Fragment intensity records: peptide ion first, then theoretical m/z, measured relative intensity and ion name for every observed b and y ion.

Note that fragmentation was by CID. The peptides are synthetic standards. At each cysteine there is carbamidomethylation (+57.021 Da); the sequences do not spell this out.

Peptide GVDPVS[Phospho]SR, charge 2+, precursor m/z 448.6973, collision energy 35
* m/z 157.10 (3000) "b2"
* m/z 175.12 (1500) "y1"
* m/z 262.15 (1100) "y2"
* m/z 264.61 (300) "y4^2+"
* m/z 272.12 (6899) "b3"
* m/z 313.14 (1500) "y5^2+"
* m/z 369.18 (1100) "b4"
* m/z 370.65 (9999) "y6^2+"
* m/z 420.19 (9599) "y7^2+"
* m/z 429.15 (1000) "y3"
* m/z 468.25 (600) "b5"
* m/z 528.22 (1300) "y4"
* m/z 625.27 (9101) "y5"
* m/z 635.24 (500) "b6"
* m/z 722.28 (700) "b7"
* m/z 740.30 (8798) "y6"

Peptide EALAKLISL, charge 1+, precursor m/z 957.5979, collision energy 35
* m/z 314.17 (200) "b3"
* m/z 385.21 (500) "b4"
* m/z 513.30 (1100) "b5"
* m/z 573.40 (600) "y5"
* m/z 626.39 (4499) "b6"
* m/z 644.43 (500) "y6"
* m/z 739.47 (9999) "b7"
* m/z 757.52 (300) "y7"
* m/z 826.50 (3798) "b8"
* m/z 828.56 (300) "y8"

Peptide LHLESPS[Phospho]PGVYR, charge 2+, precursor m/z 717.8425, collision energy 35
* m/z 251.15 (5297) "b2"
* m/z 338.18 (1600) "y2"
* m/z 339.18 (300) "b6^2+"
* m/z 364.23 (4099) "b3"
* m/z 379.67 (300) "y6^2+"
* m/z 422.68 (200) "b7^2+"
* m/z 428.19 (300) "y7^2+"
* m/z 437.25 (600) "y3"
* m/z 471.21 (200) "b8^2+"
* m/z 493.28 (3200) "b4"
* m/z 494.27 (300) "y4"
* m/z 499.72 (500) "b9^2+"
* m/z 549.26 (200) "b10^2+"
* m/z 580.31 (4899) "b5"
* m/z 591.32 (9999) "y5"
* m/z 592.77 (1800) "y10^2+"
* m/z 630.79 (200) "b11^2+"
* m/z 661.30 (5497) "y11^2+"
* m/z 677.36 (1000) "b6"
* m/z 758.32 (2199) "y6"
* m/z 844.36 (2800) "b7"
* m/z 855.38 (4699) "y7"
* m/z 941.41 (100) "b8"
* m/z 942.41 (3701) "y8"
* m/z 998.43 (200) "b9"
* m/z 1071.45 (1400) "y9"
* m/z 1097.50 (1700) "b10"
* m/z 1184.53 (6601) "y10"
* m/z 1260.57 (500) "b11"

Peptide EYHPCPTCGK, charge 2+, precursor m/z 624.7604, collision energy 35
* m/z 364.16 (200) "y3"
* m/z 410.18 (700) "y7^2+"
* m/z 430.17 (3601) "b3"
* m/z 478.71 (4899) "y8^2+"
* m/z 551.71 (100) "b9^2+"
* m/z 560.24 (1600) "y9^2+"
* m/z 562.27 (1200) "y5"
* m/z 687.26 (300) "b5"
* m/z 722.30 (400) "y6"
* m/z 819.35 (9999) "y7"
* m/z 956.41 (200) "y8"
* m/z 1045.39 (200) "b8"
* m/z 1102.41 (300) "b9"

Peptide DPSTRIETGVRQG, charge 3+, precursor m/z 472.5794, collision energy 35
* m/z 213.09 (2561) "b2"
* m/z 258.65 (366) "y5^2+"
* m/z 279.14 (244) "b5^2+"
* m/z 300.12 (854) "b3"
* m/z 309.17 (1219) "y6^2+"
* m/z 335.68 (488) "b6^2+"
* m/z 360.20 (975) "y3"
* m/z 373.69 (488) "y7^2+"
* m/z 400.20 (3171) "b7^2+"
* m/z 401.17 (610) "b4"
* m/z 430.24 (488) "y8^2+"
* m/z 450.72 (1830) "b8^2+"
* m/z 459.27 (975) "y4"
* m/z 508.29 (1586) "y9^2+"
* m/z 516.29 (2195) "y5"
* m/z 528.77 (244) "b10^2+"
* m/z 557.27 (732) "b5"
* m/z 558.81 (4389) "y10^2+"
* m/z 602.33 (9999) "y11^2+"
* m/z 606.82 (732) "b11^2+"
* m/z 617.34 (2927) "y6"
* m/z 650.85 (488) "y12^2+"
* m/z 670.35 (610) "b6"
* m/z 746.38 (732) "y7"
* m/z 799.39 (488) "b7"

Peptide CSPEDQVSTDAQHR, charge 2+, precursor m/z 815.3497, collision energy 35
* m/z 248.07 (130) "b2"
* m/z 312.18 (649) "y2"
* m/z 345.12 (130) "b3"
* m/z 440.24 (779) "y3"
* m/z 474.17 (260) "b4"
* m/z 511.27 (4025) "y4"
* m/z 521.26 (519) "y9^2+"
* m/z 578.77 (649) "y10^2+"
* m/z 589.19 (909) "b5"
* m/z 626.30 (1299) "y5"
* m/z 643.29 (390) "y11^2+"
* m/z 691.82 (9999) "y12^2+"
* m/z 717.25 (519) "b6"
* m/z 727.35 (1688) "y6"
* m/z 728.29 (390) "b13^2+"
* m/z 735.33 (779) "y13^2+"
* m/z 903.35 (130) "b8"
* m/z 913.45 (2208) "y8"
* m/z 1004.40 (260) "b9"
* m/z 1041.51 (2208) "y9"
* m/z 1119.43 (909) "b10"
* m/z 1156.53 (1559) "y10"
* m/z 1190.46 (130) "b11"
* m/z 1285.58 (390) "y11"
* m/z 1318.52 (519) "b12"
* m/z 1382.63 (779) "y12"
* m/z 1455.58 (649) "b13"

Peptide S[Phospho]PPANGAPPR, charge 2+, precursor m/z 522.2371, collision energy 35
* m/z 175.12 (400) "y1"
* m/z 265.06 (200) "b2"
* m/z 272.17 (500) "y2"
* m/z 341.69 (200) "y7^2+"
* m/z 362.11 (200) "b3"
* m/z 369.22 (9999) "y3"
* m/z 390.21 (1800) "y8^2+"
* m/z 433.15 (600) "b4"
* m/z 438.74 (600) "y9^2+"
* m/z 440.26 (2199) "y4"
* m/z 497.28 (3701) "y5"
* m/z 547.19 (900) "b5"
* m/z 604.21 (500) "b6"
* m/z 611.33 (1300) "y6"
* m/z 675.25 (2400) "b7"
* m/z 682.36 (1000) "y7"
* m/z 772.30 (200) "b8"
* m/z 779.42 (400) "y8"
* m/z 869.36 (200) "b9"

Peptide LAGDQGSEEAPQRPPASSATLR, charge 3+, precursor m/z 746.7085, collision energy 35
* m/z 288.20 (100) "y2"
* m/z 357.18 (500) "b4"
* m/z 450.25 (400) "y9^2+"
* m/z 485.24 (500) "b5"
* m/z 528.30 (1000) "y10^2+"
* m/z 542.26 (200) "b6"
* m/z 547.32 (100) "y5"
* m/z 592.33 (300) "y11^2+"
* m/z 629.29 (200) "b7"
* m/z 634.35 (300) "y6"
* m/z 640.86 (7201) "y12^2+"
* m/z 670.32 (900) "b13^2+"
* m/z 676.38 (3000) "y13^2+"
* m/z 705.39 (300) "y7"
* m/z 718.84 (500) "b14^2+"
* m/z 740.90 (500) "y14^2+"
* m/z 758.33 (200) "b8"
* m/z 767.37 (100) "b15^2+"
* m/z 802.44 (400) "y8"
* m/z 805.42 (2099) "y15^2+"
* m/z 846.40 (100) "b17^2+"
* m/z 848.93 (3501) "y16^2+"
* m/z 877.45 (9999) "y17^2+"
* m/z 887.37 (600) "b9"
* m/z 889.92 (100) "b18^2+"
* m/z 899.49 (1300) "y9"
* m/z 941.47 (3999) "y18^2+"
* m/z 958.41 (1200) "b10"
* m/z 975.96 (300) "b20^2+"
* m/z 998.99 (1300) "y19^2+"
* m/z 1027.50 (7001) "y20^2+"
* m/z 1055.60 (100) "y10"
* m/z 1063.02 (1200) "y21^2+"

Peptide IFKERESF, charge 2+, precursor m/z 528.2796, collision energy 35
* m/z 166.09 (3300) "y1"
* m/z 253.12 (4899) "y2"
* m/z 261.16 (1700) "b2"
* m/z 382.16 (1000) "y3"
* m/z 389.25 (800) "b3"
* m/z 398.20 (9101) "y6^2+"
* m/z 402.22 (800) "b6^2+"
* m/z 445.74 (4399) "b7^2+"
* m/z 471.74 (8500) "y7^2+"
* m/z 518.30 (7402) "b4"
* m/z 538.26 (1600) "y4"
* m/z 667.30 (5497) "y5"
* m/z 674.40 (1100) "b5"
* m/z 795.40 (9999) "y6"
* m/z 803.44 (3999) "b6"
* m/z 890.47 (4499) "b7"
* m/z 942.47 (1200) "y7"

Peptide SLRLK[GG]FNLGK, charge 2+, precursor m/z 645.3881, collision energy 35
* m/z 201.12 (200) "b2"
* m/z 204.13 (2400) "y2"
* m/z 317.22 (2199) "y3"
* m/z 356.73 (400) "b5^2+"
* m/z 357.22 (1999) "b3"
* m/z 410.74 (100) "y6^2+"
* m/z 430.26 (400) "b6^2+"
* m/z 431.26 (1800) "y4"
* m/z 467.28 (200) "y7^2+"
* m/z 470.31 (1200) "b4"
* m/z 487.28 (1300) "b7^2+"
* m/z 543.82 (2300) "b8^2+"
* m/z 545.33 (1400) "y8^2+"
* m/z 572.34 (1700) "b9^2+"
* m/z 578.33 (3300) "y5"
* m/z 601.87 (900) "y9^2+"
* m/z 712.45 (5200) "b5"
* m/z 820.47 (1000) "y6"
* m/z 859.51 (3100) "b6"
* m/z 933.55 (1500) "y7"
* m/z 973.56 (5097) "b7"
* m/z 1086.64 (9999) "b8"
* m/z 1089.65 (300) "y8"
* m/z 1143.66 (5800) "b9"